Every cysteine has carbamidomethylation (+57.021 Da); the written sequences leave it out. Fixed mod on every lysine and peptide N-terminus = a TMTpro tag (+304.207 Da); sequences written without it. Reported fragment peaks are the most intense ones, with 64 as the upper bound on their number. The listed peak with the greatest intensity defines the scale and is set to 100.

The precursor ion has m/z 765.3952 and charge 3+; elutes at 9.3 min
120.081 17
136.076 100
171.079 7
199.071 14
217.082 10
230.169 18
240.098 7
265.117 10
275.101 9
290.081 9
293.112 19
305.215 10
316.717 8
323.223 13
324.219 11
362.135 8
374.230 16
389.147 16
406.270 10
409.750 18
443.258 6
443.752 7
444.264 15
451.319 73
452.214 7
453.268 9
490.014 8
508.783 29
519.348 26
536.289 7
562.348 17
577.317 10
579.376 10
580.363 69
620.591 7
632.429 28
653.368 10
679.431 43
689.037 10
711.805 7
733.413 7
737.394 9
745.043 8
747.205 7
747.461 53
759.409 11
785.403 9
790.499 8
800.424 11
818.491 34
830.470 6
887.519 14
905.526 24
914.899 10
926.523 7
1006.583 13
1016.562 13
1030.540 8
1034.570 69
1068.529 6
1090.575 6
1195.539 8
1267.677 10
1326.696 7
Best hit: TLLDASEYECEVEK
Match confidence: 99%
Mods: only the fixed ones; Monoisotopic mass: 2293.1645 Da; Explained intensity: 63%; Backbone bonds with an ion: 11 of 13; Taxon: Homo sapiens; Observed mass: 2293.164 Da; Specificity: one end was not made by the enzyme; Residues whose order the peaks leave open: Y8-E9, C10-E11
Identified fragments: imm(Y) (136.076), int. SE-H2O (199.071), int. SE (217.082), int. EY-CO (265.117), int. EY-H2O (275.101), int. EC (290.081), int. EY (293.112), cleaved tag (305.215), int. CEV (389.147), b1 (406.270), y1 (451.319), b2 (519.348), y2-H2O (562.348), y2 (580.363), b3 (632.429), y3 (679.431), b4 (747.461), a5 (790.499), b5 (818.491), b6-H2O (887.519), b6 (905.526), b7-H2O (1016.562), b7 (1034.570), b9 (1326.696)

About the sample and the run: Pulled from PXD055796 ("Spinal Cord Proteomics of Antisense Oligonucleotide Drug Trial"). Organism: Homo sapiens. Sample details: run type: fraction series; material: spinal cord tissue; extract: high-pH reversed-phase peptide fraction; fraction: 54. The enzyme used for digestion was trypsin. Instrument and fragmentation method: Orbitrap Astral, HCD.